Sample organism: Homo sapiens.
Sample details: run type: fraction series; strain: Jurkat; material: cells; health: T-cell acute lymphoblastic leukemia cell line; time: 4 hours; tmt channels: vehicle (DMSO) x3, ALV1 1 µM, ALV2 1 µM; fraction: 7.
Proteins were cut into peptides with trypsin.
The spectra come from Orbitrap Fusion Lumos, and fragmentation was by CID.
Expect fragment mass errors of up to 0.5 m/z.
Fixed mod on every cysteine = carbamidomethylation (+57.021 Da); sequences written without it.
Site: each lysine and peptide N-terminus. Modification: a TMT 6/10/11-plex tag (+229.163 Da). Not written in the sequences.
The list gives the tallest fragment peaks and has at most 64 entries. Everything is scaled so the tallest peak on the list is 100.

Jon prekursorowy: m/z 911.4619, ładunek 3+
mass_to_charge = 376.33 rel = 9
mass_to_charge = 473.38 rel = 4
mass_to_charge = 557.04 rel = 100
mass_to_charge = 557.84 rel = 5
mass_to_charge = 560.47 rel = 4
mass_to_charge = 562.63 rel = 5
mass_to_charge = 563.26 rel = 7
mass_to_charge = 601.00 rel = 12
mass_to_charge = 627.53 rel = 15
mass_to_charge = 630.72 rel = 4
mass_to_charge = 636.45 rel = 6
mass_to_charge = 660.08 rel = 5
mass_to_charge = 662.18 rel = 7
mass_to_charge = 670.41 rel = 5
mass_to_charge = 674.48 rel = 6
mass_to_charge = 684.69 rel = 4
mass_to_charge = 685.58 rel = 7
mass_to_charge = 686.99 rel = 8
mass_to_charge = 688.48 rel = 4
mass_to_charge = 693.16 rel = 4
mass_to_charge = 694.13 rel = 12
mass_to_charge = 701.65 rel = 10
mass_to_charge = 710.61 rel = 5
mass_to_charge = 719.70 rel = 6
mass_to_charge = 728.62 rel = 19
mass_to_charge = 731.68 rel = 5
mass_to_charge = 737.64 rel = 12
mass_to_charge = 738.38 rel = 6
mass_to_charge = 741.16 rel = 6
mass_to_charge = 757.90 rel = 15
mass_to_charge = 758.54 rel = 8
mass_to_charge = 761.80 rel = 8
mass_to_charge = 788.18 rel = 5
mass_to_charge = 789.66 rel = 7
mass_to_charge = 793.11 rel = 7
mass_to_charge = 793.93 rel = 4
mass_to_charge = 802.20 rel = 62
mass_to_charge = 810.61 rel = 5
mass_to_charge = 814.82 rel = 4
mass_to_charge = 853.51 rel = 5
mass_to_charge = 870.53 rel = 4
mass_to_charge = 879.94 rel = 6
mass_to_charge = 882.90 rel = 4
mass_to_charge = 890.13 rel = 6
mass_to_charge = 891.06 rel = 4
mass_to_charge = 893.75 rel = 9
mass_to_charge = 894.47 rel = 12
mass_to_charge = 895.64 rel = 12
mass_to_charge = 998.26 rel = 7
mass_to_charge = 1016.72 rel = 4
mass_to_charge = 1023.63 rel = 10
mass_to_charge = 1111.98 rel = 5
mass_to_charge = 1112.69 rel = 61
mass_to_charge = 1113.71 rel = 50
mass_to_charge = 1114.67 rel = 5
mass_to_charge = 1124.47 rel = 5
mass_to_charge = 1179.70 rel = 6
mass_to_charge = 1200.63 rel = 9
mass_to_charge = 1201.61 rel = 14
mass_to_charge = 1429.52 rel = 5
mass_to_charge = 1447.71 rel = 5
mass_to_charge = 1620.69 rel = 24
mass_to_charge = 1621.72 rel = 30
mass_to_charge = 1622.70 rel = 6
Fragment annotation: 376.33 -> y1; 560.47 -> y3; 688.48 -> y4; 789.66 -> y5; 1112.69 -> y8; 557.04 -> y8++; 731.68 -> y11++; 1023.63 -> b7; 1124.47 -> b8; 694.13 -> b10++; 737.64 -> b11++; 1620.69 -> b12; 670.41 -> y4-H2O; 728.62 -> b11-H2O++; 802.20 -> b12-H2O++; 1113.71 -> y8 13C; 1621.72 -> b12 13C
Top candidate: LM(ox)CTGSQTFDSFPPETQALK [secure]
Elemental formula: C114[13C]8H192N26[15N]2O38S2; Theoretical neutral mass: 2731.3603 Da; Explained intensity: 57%; Cleavages seen: 10 of 19; Taxon: Homo sapiens; Order not fixed by the main ion series: L1-Q7, P13-E15, A18-L19